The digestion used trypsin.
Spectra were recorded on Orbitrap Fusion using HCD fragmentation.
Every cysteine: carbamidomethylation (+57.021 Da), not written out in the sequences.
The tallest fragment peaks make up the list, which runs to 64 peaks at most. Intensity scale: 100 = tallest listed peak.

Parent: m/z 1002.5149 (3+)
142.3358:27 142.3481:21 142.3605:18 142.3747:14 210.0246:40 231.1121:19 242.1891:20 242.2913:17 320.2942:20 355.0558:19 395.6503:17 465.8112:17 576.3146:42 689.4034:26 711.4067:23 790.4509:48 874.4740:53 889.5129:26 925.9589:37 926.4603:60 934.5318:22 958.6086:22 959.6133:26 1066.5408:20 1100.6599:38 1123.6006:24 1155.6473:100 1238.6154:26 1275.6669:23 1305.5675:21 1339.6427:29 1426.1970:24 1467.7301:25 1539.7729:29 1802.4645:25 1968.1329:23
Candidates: no peptide assigned
Measured neutral mass: 3004.523 Da